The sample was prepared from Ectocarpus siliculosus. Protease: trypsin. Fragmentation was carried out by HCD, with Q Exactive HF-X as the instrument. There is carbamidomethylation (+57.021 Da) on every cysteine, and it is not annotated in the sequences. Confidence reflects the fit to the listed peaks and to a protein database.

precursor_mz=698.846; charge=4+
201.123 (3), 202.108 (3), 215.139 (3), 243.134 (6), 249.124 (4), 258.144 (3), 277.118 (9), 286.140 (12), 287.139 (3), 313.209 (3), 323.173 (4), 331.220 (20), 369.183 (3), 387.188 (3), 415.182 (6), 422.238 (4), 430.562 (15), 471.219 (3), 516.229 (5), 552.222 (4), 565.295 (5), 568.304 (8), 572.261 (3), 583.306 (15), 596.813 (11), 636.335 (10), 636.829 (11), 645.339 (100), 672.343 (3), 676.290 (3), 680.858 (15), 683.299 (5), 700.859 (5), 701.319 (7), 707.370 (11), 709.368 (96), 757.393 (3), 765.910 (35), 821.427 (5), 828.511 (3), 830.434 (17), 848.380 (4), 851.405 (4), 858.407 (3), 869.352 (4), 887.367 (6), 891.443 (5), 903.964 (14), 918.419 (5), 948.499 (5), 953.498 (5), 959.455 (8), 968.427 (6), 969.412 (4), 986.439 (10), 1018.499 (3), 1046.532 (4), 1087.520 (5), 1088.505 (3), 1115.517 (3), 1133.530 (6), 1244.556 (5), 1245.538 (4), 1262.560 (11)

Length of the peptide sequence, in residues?
It contains 27 residues.

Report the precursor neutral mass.
It is 2791.355 Da, since (m/z − 1.00728) × 4 gives that value.

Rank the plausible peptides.
  GDLETGQGEVFELGAPGPAVGLDHDRR (0.99)

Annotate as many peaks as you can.
y12++ = 645.339; y14++ = 709.368; y15++ = 765.910; y2 = 331.220; y16++ = 830.434; y4 = 583.306; y12+++ = 430.562; y13++ = 680.858; y17++ = 903.964; b3 = 286.140; y12-NH3++ = 636.829; y11++ = 596.813; b12 = 1262.560; b10 = 986.439; y12-H2O++ = 636.335; internal FE = 277.118; y10++ = 568.304; b9 = 887.367; internal LE = 243.134; b4 = 415.182; b10-H2O = 968.427; y14-NH3++ = 700.859; y16-H2O++ = 821.427; y4-H2O = 565.295; b7-H2O = 683.299; y18++ = 953.498; b5 = 516.229; internal FE-CO = 249.124; y20++ = 1046.532; b10-NH3 = 969.412; y8+++ = 323.173; y7-NH3 = 851.405; internal PGPAV = 422.238; y13-NH3++ = 672.343; internal LE-CO = 215.139; a4 = 387.188; y2-H2O = 313.209; y15-NH3++ = 757.393; a3 = 258.144

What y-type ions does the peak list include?
y2, y4, y8, y10, y11, y12, y13, y14, y15, y16, y17, y18 and y20.

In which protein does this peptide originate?
Superoxide dismutase (Esi_0056_0049, D8LPY1), residues 58 to 84.